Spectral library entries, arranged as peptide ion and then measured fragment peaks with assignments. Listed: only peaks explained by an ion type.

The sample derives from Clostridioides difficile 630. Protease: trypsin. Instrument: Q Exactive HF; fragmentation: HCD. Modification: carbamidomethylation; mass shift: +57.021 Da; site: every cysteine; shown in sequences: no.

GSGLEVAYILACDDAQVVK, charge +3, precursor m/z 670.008
129.1023 [24] <y1-H2O>
130.0866 [23] <y1-NH3>
133.0428 [22] <immonium C(cam)>
136.0759 [63] <immonium Y>
143.1180 [15] <internal GL-CO>
147.1132 [43] <y1>
171.1128 [17] <internal GL>
184.0720 [21] <b3-H2O>
185.1283 [15] <internal LA>
235.1076 [21] <internal AY>
246.1809 [18] <y2>
300.1561 [25] <internal GLE>
345.2500 [20] <y3>
391.0916 [15] <internal CDD>
462.1269 [16] <internal ACDD>
544.3475 [29] <y5>
596.3065 [15] <b7-H2O>
659.3691 [34] <y6>
759.3635 [21] <b8-H2O>
774.4030 [53] <y7>
777.3769 [35] <b8>
872.4459 [20] <b9-H2O>
890.4650 [23] <b9>
934.4290 [88] <y8>
1005.4685 [100] <y9>
1118.5574 [45] <y10>
Chance of being right: 99%

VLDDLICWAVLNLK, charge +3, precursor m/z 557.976
133.0433 [51] <immonium C(cam)>
147.1127 [10] <y1>
159.0921 [100] <immonium W>
185.1647 [49] <a2>
213.1592 [13] <b2>
229.1188 [11] <internal LD>
260.1971 [10] <y2>
344.1445 [44] <internal LDD>
374.2392 [20] <y3>
443.2152 [13] <b4>
457.2264 [15] <internal LDDL>
487.3228 [50] <y4>
531.2334 [11] <internal ICWA>
556.2957 [20] <b5>
586.3907 [76] <y5>
657.4310 [71] <y6>
843.5087 [21] <y7>
1003.5264 [18] <y8>
Chance of being right: 99%